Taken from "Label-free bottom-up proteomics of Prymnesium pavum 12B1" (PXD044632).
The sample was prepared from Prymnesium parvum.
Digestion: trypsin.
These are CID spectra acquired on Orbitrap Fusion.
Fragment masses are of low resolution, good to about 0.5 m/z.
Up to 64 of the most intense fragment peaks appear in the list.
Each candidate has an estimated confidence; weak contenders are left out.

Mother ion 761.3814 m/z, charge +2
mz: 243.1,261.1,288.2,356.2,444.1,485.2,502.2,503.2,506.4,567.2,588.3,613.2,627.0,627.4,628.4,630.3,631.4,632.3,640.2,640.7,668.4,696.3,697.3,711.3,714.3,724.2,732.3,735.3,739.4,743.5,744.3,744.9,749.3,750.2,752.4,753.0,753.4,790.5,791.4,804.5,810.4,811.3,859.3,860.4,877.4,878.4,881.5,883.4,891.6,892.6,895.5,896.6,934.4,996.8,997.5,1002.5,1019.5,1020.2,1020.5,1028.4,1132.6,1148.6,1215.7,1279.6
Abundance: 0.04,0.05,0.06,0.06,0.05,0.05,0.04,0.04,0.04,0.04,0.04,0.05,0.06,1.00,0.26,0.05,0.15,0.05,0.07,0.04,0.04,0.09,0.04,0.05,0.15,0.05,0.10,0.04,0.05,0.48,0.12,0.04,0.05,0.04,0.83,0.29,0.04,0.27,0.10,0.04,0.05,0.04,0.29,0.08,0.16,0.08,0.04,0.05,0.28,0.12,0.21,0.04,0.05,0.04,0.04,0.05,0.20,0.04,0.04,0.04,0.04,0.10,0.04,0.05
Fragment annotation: [(288.2, "y2 +LR"), (627.4, "y5 +PEI"), (790.5, "y6 +Y"), (891.6, "y7 +T"), (1019.5, "y8 +Q"), (1148.6, "y9 +E"), (1279.6, "y10 +M"), (243.1, "b2 +EL"), (631.4, "b5 +MEQ"), (732.3, "b6 +T"), (895.5, "b7 +Y"), (1002.5, "y8-NH3"), (356.2, "b3-H2O"), (485.2, "b4-H2O"), (613.2, "b5-H2O"), (714.3, "b6-H2O"), (877.4, "b7-H2O"), (752.4, "precursor-H2O^2+"), (628.4, "y5 iso1"), (632.3, "b5 iso1"), (791.4, "y6 iso1"), (892.6, "y7 iso1"), (896.6, "b7 iso1")]
Proposed peptides:
1. ELMEQTYPEILR - very high, 99%
PTMs: none
Formula: C67H108N16O22S
Measured neutral mass: 1520.748 Da